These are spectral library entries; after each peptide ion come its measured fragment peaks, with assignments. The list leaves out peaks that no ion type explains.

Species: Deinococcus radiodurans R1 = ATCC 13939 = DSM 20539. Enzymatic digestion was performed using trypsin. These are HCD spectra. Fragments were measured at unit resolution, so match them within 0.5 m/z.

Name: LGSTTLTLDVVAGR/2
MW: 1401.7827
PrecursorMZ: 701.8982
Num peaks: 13
175.2 47 y1
258.1 22 b3
341.3 53 b4-H2O
442.3 26 b5-H2O
501.4 23 y5
555.4 24 b6-H2O
616.5 27 y6
711.6 26 y7-H2O
729.5 58 y7
830.6 100 y8
831.6 27 y8 M+1
943.8 42 y9
1044.8 81 y10
Confidence in the match: very strong, 99%

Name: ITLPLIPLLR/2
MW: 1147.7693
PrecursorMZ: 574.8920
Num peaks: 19
175.2 5 y1
187.2 9 a2
197.2 24 b2-H2O
215.2 11 b2
310.2 11 b3-H2O
411.4 19 y7^2+
467.9 7 y8^2+
481.4 6 y4-NH3
498.5 44 y4
499.4 4 y4 M+1
611.5 21 y5
612.4 4 y5 M+1
724.7 14 y6
725.7 2 y6 M+1
821.7 100 y7
822.7 21 y7 M+1
934.8 10 y8
935.8 3 y8 M+1
1035.8 5 y9
Confidence in the match: very strong, 99%

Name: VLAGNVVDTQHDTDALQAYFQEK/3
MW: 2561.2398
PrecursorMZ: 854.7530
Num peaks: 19
185.2 100 a2
213.2 79 b2
284.2 9 b3
387.3 11 y3-NH3
438.3 11 b5-NH3
455.5 13 b5
551.4 21 y4
696.4 10 y5-H2O
714.5 23 y5
785.6 27 y6
896.5 10 y7-NH3
898.3 14 y15^2+
1005.3 19 y17^2+
1111.9 13 y19^2+
1140.1 15 y20^2+
1175.9 75 y21^2+
1313.8 9 y11
1428.9 9 y12
1565.9 16 y13
Confidence in the match: very strong, 99%

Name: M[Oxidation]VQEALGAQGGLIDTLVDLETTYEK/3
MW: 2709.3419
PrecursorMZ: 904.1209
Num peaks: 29
229.2 16 b2-H2O
258.3 28 y2-H2O
375.2 24 b3
439.3 35 y3
504.3 25 b4
540.3 39 y4
575.4 36 b5
641.4 51 y5
688.5 40 b6
689.4 19 b6 M+1
745.5 28 b7
750.9 20 b15^2+
752.5 23 y6-H2O
770.5 17 y6
816.6 42 b8
883.5 28 y7
998.7 76 y8
999.7 26 y8 M+1
1058.7 46 b11
1059.5 20 b11 M+1
1097.8 100 y9
1098.8 53 y9 M+1
1171.6 33 b12
1172.8 25 b12 M+1
1210.9 39 y10
1211.7 16 y10 M+1
1426.9 68 y12
1427.9 31 y12 M+1
1540.1 36 y13
Confidence in the match: very strong, 99%

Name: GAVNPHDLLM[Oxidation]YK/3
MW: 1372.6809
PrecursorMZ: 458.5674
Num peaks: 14
129.1 84 b2
136.2 25 immonium Y
147.2 29 y1
228.2 21 b3
229.3 21 y3^2+
310.3 29 y2
468.3 77 y7^2+
516.9 100 y8^2+
570.4 16 y4
623.5 15 y10^2+
683.5 27 y5
798.5 63 y6
935.7 18 y7
1032.7 28 y8
Confidence in the match: very strong, 99%